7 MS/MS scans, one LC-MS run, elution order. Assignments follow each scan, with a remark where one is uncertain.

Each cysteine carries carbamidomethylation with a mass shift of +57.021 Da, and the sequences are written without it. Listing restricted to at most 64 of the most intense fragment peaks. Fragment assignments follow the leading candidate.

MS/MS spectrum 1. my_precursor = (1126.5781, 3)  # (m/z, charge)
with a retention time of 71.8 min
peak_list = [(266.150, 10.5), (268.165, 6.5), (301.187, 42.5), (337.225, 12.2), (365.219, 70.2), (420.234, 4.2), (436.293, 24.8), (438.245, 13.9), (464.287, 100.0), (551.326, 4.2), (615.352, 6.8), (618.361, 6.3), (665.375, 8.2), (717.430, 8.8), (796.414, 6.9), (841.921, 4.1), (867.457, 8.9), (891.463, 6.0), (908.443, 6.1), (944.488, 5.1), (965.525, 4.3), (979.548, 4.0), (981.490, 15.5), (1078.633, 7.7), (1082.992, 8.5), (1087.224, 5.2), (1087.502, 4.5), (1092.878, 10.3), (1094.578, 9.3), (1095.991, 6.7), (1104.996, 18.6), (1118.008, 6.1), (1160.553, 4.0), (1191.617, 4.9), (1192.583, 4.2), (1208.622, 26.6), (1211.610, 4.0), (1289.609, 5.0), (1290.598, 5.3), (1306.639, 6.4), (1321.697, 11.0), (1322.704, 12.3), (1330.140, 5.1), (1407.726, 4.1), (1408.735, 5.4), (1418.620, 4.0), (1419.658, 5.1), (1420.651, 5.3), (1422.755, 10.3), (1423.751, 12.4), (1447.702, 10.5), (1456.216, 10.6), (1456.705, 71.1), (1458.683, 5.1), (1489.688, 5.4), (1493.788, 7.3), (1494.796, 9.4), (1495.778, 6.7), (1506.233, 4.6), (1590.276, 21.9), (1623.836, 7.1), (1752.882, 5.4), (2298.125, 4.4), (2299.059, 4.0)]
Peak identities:
266.150  internal PPA
268.165  internal PAV
301.187  y3
337.225  a4
365.219  b4
420.234  y4-H2O
436.293  a5
438.245  y4
464.287  b5
551.326  y5
615.352  internal PGVTFL
618.361  b7
665.375  y6
717.430  b8
796.414  y7
867.457  y8
981.490  y9
1078.633  b11
1092.878  y32 3+
1094.578  y10
1208.622  y11
1321.697  y12
1322.704  y12 isotope
1330.140  y25 2+
1408.735  b15
1422.755  y13
1423.751  y13 isotope
1447.702  y28-H2O 2+
1456.705  y28 2+
1493.788  y14
1494.796  y14 isotope
1495.778  b16
1506.233  y29 2+
1590.276  y31 2+
ID: VPPAVPGVTFLSGGQ[+0.9840]SEEEATINLNAMNLHPGK picked at isotope +2
How sure: moderate
Other candidates: VPPAVPGVTFLSGGQSEEEATINLNAMNLHPGK picked at isotope +3 - very low; VPPAVPGVTFLSGGQSEEEATIN[+0.9840]LNAMNLHPGK picked at isotope +2 - very low
A deamidated peptide is hard to tell from a heavier isotope of the unmodified one.
Taxon: Psylliodes chrysocephalus

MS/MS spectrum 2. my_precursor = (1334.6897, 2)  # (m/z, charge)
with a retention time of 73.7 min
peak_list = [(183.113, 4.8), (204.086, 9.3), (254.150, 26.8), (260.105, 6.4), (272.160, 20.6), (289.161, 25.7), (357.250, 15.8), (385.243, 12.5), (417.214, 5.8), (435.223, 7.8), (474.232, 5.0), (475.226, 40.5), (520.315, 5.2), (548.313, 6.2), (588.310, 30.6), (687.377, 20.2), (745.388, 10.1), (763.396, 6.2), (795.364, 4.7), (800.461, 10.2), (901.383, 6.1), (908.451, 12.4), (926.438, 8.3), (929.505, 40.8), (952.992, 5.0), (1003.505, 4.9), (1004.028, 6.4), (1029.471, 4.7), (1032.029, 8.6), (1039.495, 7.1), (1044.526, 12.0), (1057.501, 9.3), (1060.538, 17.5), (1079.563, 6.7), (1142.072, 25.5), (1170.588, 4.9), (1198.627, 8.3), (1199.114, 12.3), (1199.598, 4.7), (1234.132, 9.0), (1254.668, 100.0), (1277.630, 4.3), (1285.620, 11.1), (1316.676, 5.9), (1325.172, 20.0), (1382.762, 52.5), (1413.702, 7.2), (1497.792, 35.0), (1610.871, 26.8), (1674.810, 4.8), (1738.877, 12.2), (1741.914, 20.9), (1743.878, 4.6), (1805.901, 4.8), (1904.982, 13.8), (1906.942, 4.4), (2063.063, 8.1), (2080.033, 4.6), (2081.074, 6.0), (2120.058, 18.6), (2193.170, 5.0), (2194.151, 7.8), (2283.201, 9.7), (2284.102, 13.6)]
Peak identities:
183.113  b2-H2O
254.150  b3-H2O
272.160  b3
289.161  y3
357.250  a4
385.243  b4
435.223  internal SAIY
475.226  y5
520.315  a5
548.313  b5
588.310  y6
687.377  y7
745.388  b8-H2O
763.396  b8
800.461  y8
908.451  b9-H2O
929.505  y9
952.992  y17 2+
1003.505  y18 2+
1032.029  y19 2+
1039.495  b10-H2O
1044.526  y10
1057.501  b10
1060.538  y20 2+
1142.072  y21 2+
1170.588  b11
1234.132  y23 2+
1254.668  y12
1277.630  y24 2+
1285.620  b12
1325.172  parent-H2O 2+
1382.762  y13
1413.702  b13
1497.792  y14
1610.871  y15
1738.877  b16
1741.914  y16
1904.982  y17
2063.063  y19
2120.058  y20
2193.170  b20
ID: LSAIYGGTYMLDKPIDEIVLGEGGR picked at isotope +1
How sure: very high
Other candidates: none close
Taxon: Psylliodes chrysocephalus

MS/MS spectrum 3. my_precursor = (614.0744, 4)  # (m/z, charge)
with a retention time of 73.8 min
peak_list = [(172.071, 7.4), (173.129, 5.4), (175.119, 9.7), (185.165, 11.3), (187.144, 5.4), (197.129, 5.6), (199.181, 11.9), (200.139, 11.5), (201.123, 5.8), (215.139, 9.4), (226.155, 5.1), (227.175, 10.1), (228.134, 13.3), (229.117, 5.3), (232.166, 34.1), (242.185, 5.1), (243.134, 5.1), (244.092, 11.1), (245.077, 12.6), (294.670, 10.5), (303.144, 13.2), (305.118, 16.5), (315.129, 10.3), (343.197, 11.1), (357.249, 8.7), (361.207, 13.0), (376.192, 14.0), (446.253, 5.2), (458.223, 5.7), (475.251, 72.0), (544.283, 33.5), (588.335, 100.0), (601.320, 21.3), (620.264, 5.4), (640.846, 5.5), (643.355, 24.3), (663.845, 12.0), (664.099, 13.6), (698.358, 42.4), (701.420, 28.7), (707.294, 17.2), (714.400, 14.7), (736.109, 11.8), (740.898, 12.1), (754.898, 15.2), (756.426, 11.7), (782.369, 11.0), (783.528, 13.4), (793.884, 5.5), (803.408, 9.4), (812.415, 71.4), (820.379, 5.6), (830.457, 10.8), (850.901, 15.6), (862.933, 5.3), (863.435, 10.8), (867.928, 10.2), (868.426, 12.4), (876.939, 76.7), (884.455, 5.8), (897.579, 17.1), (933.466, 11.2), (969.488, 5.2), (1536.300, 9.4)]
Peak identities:
187.144  internal TL-CO
197.129  internal TL-H2O
199.181  internal LL-CO
200.139  y2-H2O
201.123  y2-NH3
215.139  internal TL
227.175  internal LL
228.134  internal LN
229.117  internal DL
242.185  b2
243.134  internal LE
245.077  internal DE
294.670  y5 2+
343.197  y3-H2O
361.207  y3
458.223  y4-NH3
475.251  y4
588.335  y5
601.320  b5
640.846  b11 2+
698.358  b12 2+
701.420  y6
714.400  b6
754.898  b13 2+
803.408  b14-H2O 2+
812.415  b14 2+
830.457  y7
867.928  b15-H2O 2+
868.426  b15-NH3 2+
876.939  b15 2+
933.466  b16 2+
ID: KLETELQTLHSDLDELLNE[+14.0157]AK
How sure: moderate
Other candidates: KLETELQTLHSDLDELLNEAK[+14.0157] - very low
The doubt is over which residue is modified.
Taxon: Psylliodes chrysocephalus

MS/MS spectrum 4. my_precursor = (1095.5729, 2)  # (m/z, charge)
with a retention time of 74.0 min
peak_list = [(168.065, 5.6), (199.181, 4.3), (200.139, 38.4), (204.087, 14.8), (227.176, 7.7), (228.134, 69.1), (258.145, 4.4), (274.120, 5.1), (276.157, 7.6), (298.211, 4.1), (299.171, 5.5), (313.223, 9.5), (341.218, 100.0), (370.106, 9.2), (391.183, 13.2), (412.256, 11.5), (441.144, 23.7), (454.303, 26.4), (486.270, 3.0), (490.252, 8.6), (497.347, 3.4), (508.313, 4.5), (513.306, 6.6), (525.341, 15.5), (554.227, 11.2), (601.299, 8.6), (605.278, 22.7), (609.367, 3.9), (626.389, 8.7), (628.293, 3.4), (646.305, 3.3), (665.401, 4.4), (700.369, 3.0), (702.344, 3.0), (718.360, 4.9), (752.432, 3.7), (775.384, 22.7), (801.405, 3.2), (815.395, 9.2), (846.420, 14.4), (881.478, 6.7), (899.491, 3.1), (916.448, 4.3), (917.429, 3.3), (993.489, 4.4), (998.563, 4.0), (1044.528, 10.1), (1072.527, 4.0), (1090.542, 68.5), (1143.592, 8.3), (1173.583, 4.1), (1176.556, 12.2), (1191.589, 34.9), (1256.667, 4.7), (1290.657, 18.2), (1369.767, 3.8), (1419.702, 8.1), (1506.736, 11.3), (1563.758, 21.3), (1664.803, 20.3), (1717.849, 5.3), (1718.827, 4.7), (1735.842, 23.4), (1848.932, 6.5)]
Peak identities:
199.181  internal IL-CO
200.139  a2
227.176  internal IL
228.134  b2
258.145  y2-H2O
276.157  y2
298.211  internal LIA
313.223  a3
341.218  b3
391.183  y3
454.303  b4
486.270  internal PFAGI
490.252  y4
497.347  a5
508.313  b5-NH3
525.341  b5
601.299  internal PFAGID
605.278  y5
609.367  b6-NH3
626.389  b6
665.401  b7-H2O
718.360  y6
752.432  b8-H2O
775.384  y7
846.420  y8
881.478  b9-H2O
899.491  b9
916.448  y18-NH3 2+
993.489  y9
1072.527  y10-H2O
1090.542  y10
1173.583  y11-H2O
1191.589  y11
1290.657  y12
1419.702  y13
1506.736  y14
1563.758  y15
1664.803  y16
1718.827  y17-NH3
1735.842  y17
1848.932  y18
ID: NILIATGSEVTPFAGIDVDEK picked at isotope +1
How sure: very high
Other candidates: none close
Taxon: Psylliodes chrysocephalus

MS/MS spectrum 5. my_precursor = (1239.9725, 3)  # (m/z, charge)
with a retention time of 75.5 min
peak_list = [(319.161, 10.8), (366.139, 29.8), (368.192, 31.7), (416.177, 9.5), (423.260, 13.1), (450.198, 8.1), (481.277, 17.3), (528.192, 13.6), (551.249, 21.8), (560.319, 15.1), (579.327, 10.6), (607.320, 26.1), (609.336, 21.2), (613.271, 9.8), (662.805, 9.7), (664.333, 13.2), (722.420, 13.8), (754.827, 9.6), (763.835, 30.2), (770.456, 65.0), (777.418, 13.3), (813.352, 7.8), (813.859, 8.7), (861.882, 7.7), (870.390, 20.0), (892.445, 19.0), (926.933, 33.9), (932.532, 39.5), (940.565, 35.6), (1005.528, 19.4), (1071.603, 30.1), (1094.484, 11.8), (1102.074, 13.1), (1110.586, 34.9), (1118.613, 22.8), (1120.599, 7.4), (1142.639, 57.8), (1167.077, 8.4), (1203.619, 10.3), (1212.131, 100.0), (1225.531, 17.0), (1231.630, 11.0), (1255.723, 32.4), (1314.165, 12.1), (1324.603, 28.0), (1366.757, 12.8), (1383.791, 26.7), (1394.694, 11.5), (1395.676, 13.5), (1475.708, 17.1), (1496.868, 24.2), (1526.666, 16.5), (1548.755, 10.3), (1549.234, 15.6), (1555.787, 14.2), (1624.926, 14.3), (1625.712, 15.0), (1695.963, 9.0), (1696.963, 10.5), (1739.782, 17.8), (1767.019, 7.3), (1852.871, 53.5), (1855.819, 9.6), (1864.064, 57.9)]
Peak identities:
368.192  internal PAAQ
416.177  internal SDVN
423.260  y3
481.277  internal PAAQL
560.319  y4
579.327  a5
607.320  b5
609.336  internal PAAQLQ
613.271  b10 2+
662.805  b11 2+
754.827  b13-H2O 2+
763.835  b13 2+
770.456  y6
861.882  b15-NH3 2+
870.390  b15 2+
926.933  b16 2+
932.532  y17 2+
940.565  y8
1071.603  y9
1142.639  y10
1167.077  b21 2+
1225.531  b10
1255.723  y11
1324.603  b11
1366.757  y12-NH3
1383.791  y12
1496.868  y13
1526.666  b13
1624.926  y14
1695.963  y15
1696.963  y15 isotope
1739.782  b15
1852.871  b16
1864.064  y17
ID: LQVEHPCTEMVSDVNLPAAQLQIAMGLPLHYIK picked at isotope +2
How sure: very high
Other candidates: none close
Taxon: Psylliodes chrysocephalus

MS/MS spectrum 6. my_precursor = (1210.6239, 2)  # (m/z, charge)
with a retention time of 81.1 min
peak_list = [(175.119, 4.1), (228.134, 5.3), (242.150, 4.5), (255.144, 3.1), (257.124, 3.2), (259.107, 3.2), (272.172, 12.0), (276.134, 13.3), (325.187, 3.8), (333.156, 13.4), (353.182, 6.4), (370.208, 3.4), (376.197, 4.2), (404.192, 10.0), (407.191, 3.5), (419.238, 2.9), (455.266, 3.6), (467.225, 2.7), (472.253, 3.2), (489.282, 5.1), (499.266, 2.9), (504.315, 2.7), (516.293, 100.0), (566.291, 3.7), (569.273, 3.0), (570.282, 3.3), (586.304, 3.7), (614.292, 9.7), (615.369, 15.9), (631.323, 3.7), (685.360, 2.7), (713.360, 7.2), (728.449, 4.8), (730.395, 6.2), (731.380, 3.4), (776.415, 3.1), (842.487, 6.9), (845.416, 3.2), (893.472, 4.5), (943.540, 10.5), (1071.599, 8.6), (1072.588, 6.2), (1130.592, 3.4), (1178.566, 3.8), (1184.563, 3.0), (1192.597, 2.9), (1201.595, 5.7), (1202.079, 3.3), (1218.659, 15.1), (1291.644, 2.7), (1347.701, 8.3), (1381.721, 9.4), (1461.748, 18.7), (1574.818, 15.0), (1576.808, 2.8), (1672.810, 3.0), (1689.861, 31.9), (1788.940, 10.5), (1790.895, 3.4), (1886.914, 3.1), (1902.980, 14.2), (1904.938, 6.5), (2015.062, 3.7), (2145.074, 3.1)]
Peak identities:
175.119  y1
228.134  internal LN
242.150  internal GAL
255.144  y2-NH3
257.124  internal QGA
259.107  b2-NH3
272.172  y2
276.134  b2
333.156  b3
370.208  internal QGAL
376.197  a4
404.192  b4
419.238  y3
499.266  b5-H2O
516.293  y4
614.292  b6-NH3
615.369  y5
631.323  b6
713.360  b7-NH3
728.449  y6
730.395  b7
731.380  y12 2+
842.487  y7
845.416  b8
943.540  y8
1071.599  y9
1184.563  b11-NH3
1201.595  b11
1218.659  y10
1347.701  y11
1461.748  y12
1574.818  y13
1672.810  y14-NH3
1689.861  y14
1788.940  y15
1886.914  b17-NH3
1902.980  y16
ID: FQGALNVDLNEFQTNLVPFPR picked at isotope +1
How sure: very high
Other candidates: none close
Taxon: Psylliodes chrysocephalus

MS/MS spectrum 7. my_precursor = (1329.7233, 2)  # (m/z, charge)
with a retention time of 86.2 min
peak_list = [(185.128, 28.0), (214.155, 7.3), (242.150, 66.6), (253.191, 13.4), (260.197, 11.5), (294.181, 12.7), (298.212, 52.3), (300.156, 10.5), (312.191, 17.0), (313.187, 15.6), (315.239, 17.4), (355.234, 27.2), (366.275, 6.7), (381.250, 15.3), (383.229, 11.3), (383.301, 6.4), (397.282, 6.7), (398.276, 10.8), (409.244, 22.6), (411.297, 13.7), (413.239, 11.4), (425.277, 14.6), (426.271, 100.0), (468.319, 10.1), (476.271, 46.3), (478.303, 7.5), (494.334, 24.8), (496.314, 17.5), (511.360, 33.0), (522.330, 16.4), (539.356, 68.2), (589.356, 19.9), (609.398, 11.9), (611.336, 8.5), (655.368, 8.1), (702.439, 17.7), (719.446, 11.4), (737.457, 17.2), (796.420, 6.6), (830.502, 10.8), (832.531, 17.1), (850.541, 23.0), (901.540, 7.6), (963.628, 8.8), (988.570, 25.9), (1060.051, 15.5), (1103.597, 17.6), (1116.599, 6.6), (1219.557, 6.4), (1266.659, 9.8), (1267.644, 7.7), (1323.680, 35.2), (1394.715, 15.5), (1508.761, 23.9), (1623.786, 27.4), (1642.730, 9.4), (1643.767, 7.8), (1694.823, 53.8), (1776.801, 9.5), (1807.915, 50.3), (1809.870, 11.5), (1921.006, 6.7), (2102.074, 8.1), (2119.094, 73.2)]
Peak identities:
185.128  b2
214.155  internal LQ-CO
242.150  internal LQ
260.197  y2
294.181  internal LPT-H2O
298.212  b3
300.156  internal IAD
312.191  internal LPT
313.187  internal AQL
355.234  internal LLQ
398.276  a4
409.244  b4-NH3
413.239  internal IIAD
425.277  internal LPTI
426.271  b4
468.319  internal LLQL
476.271  y4
496.314  internal PTIIA
511.360  a5
522.330  b5-NH3
539.356  b5
589.356  y5
702.439  y6
719.446  b7-H2O
737.457  b7
830.502  y7
832.531  b8-H2O
850.541  b8
901.540  y8
963.628  b9
988.570  y9
1060.051  y20 2+
1103.597  y10
1116.599  y21 2+
1266.659  y11
1323.680  y12
1394.715  y13
1508.761  y14
1623.786  y15
1694.823  y16
1807.915  y17
1921.006  y18
2102.074  y20-NH3
2119.094  y20
ID: ALLQLPTIIADNAGYDSAQLISELK picked at isotope +1
How sure: very high
Other candidates: none close
Taxon: Psylliodes chrysocephalus

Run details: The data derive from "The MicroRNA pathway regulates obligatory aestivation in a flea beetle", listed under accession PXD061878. Source organism: Psylliodes chrysocephalus. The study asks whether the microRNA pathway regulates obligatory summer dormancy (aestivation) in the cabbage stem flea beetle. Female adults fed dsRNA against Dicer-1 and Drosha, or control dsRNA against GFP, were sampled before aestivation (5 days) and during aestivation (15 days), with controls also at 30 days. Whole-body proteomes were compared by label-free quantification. Experimental condition: material: whole body, adult females (pool of 4). Peptides were produced with trypsin as the protease. Fragmentation was carried out by HCD, with Q Exactive as the instrument.